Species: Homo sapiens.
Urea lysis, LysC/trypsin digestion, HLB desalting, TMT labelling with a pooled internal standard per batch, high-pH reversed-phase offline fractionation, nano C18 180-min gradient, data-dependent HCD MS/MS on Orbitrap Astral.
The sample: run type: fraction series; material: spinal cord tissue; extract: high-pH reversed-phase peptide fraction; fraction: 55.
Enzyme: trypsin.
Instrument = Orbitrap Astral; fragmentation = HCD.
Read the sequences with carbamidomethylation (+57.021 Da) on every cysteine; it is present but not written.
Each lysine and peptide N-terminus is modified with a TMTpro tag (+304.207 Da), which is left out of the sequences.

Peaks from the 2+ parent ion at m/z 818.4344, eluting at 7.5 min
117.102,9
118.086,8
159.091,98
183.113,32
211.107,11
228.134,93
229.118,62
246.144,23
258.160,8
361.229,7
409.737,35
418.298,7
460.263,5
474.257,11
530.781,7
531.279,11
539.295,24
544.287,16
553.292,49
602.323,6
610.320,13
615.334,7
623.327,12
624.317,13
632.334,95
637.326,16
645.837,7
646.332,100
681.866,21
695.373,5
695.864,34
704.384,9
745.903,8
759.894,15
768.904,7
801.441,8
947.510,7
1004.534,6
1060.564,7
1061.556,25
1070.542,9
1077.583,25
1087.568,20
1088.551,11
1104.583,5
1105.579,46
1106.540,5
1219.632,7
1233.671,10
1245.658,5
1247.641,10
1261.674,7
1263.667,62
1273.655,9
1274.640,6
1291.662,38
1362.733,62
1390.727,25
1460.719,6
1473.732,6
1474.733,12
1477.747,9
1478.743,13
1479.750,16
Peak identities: y1+ at 118.086, y2+ at 246.144, y5+ at 632.334, b1+ at 418.298, b5+ at 947.510, b5++ at 474.257, b6+ at 1004.534, b7+ at 1105.579, b7++ at 553.292, b8+ at 1291.662, b8++ at 646.332, b9+ at 1390.727, b9++ at 695.864, b10++ at 759.894, y2-H2O+ at 228.134, y2-NH3+ at 229.118, b4-NH3+ at 801.441, b7-H2O+ at 1087.568, b7-NH3+ at 1088.551, b7-H2O++ at 544.287, b8-H2O+ at 1273.655, b8-NH3+ at 1274.640, b8-H2O++ at 637.326, a7+ at 1077.583, a8+ at 1263.667, a9+ at 1362.733, imm. W at 159.091
Candidate peptides:
- LREDEGTWVQV - very high
Mods: only the fixed ones | Chemical formula: C66[13C]7H115N17[15N]2O23 | Mass error: -2.8 ppm | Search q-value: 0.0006 | Organism: Homo sapiens | Specificity: one end was not made by the enzyme | Stretches of unproven order: R2-E5